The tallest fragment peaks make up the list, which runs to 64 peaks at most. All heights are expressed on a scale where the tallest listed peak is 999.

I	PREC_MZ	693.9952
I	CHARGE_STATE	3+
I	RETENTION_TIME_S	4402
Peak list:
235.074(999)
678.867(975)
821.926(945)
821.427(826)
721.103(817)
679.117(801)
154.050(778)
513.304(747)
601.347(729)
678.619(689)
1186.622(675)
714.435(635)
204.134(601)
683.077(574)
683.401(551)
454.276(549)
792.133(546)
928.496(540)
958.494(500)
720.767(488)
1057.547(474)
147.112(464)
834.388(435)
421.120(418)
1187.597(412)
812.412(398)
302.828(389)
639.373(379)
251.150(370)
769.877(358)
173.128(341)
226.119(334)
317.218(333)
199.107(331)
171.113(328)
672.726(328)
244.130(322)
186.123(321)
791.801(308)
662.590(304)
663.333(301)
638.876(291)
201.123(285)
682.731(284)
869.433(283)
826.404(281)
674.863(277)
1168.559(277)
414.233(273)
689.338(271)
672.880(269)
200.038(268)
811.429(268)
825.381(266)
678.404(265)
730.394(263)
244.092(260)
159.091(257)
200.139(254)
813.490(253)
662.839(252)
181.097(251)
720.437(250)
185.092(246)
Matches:
1. SM(+15.99)TCPSTGLEEDVLFHIGK (0.99)
Formula: C89H142N22O31S2; Bonds covered: 11 of 18; Protein: 2-oxoglutarate dehydrogenase complex component E1 (Ogdh, Q60597); Position in protein: 601-619
Peak labels:
y1+ 147.112
y2-H2O+ 186.123
y2+ 204.134
b2+ 235.074
y3+ 317.218
b4-H2O+ 421.120
y4+ 454.276
y5+ 601.347
y12++ 678.867
y6+ 714.435
y15-H2O++ 812.412
y7+ 813.490
y15++ 821.427
y15++ iso1 821.926
y10+ 1186.622

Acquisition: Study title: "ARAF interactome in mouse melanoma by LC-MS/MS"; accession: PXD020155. Species: Mus musculus. Proteins were cut into peptides with trypsin. How were the spectra acquired? On Q Exactive HF-X, using HCD.